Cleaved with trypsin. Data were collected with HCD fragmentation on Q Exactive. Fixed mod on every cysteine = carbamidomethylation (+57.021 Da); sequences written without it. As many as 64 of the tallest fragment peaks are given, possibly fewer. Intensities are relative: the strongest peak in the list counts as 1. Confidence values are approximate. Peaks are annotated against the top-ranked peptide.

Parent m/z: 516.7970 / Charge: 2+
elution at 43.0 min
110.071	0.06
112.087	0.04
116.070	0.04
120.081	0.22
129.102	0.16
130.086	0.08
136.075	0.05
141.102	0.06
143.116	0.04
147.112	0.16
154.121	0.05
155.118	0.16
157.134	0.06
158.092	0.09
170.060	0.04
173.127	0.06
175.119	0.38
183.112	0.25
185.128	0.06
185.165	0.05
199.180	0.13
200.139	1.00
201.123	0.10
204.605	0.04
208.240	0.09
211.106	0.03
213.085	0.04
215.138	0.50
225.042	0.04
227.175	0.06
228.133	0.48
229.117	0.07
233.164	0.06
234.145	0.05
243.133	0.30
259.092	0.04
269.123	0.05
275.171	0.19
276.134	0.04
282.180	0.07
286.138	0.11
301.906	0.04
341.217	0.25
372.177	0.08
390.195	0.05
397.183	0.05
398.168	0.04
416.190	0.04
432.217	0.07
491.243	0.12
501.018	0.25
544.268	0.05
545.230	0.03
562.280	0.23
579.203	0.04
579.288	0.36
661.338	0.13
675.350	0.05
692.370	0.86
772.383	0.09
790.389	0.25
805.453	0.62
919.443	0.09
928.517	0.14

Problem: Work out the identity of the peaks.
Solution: 175.119 (y1); 432.217 (y3); 579.288 (y4); 692.370 (y5); 805.453 (y6); 228.133 (b2); 341.217 (b3); 158.092 (y1-NH3); 211.106 (b2-NH3); 200.139 (a2); 199.180 (int. LI-CO); 227.175 (int. LI); 276.134 (int. FQ); 112.087 (imm. R-NH3); 120.081 (imm. F)

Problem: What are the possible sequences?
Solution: NLILFQER (prob. 0.99)

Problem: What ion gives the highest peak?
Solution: m/z 200.139 = a2; the first 2 residues (NL), charge 1+, minus CO.

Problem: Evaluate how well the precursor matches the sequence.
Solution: Since the calculated m/z is 516.7955, the error works out to +3.0 ppm.

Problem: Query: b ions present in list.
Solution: b2 and b3.